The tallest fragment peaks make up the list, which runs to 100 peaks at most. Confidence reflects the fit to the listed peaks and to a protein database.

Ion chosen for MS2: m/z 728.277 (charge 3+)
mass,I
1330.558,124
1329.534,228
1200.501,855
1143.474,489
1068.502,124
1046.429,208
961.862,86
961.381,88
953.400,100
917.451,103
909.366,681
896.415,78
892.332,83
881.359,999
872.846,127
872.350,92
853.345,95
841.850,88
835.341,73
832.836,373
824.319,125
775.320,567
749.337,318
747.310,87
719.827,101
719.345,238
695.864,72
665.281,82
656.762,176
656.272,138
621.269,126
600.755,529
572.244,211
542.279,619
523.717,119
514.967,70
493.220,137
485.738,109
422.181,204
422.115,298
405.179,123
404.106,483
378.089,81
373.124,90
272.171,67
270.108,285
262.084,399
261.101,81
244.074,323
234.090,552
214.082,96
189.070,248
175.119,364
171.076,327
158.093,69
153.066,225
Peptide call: C[Carbamidomethyl]TC[Carbamidomethyl]PDGYEGPHC[Carbamidomethyl]QQASC[Carbamidomethyl]R, probability 0.99
Modified residues: carbamidomethylation on C1, carbamidomethylation on C3, carbamidomethylation on C12 and carbamidomethylation on C17 | Calculated mass: 2181.8085 Da | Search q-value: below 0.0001
Fragment assignments: y1 175.119; y3 422.181; y4 493.220; y6 749.337; y7 909.366; y8 1046.429; y8++ 523.717; y9 1143.474; y9++ 572.244; y10 1200.501; y10++ 600.755; y11 1329.534; y11++ 665.281; y13++ 775.320; y14++ 832.836; y15++ 881.359; y16++ 961.381; b2 262.084; b3 422.115; y1-NH3 158.093; y7-NH3 892.332; y11-H2O++ 656.272; y11-NH3++ 656.762; y14-NH3++ 824.319; y15-H2O++ 872.350; y15-NH3++ 872.846; b2-H2O 244.074; b3-H2O 404.106; a2 234.090; internal-PDG 270.108

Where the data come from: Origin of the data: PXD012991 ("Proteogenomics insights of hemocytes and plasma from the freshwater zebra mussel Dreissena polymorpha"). Sample: Dreissena polymorpha. Peptides were generated by digestion with trypsin. The instrument was Q Exactive.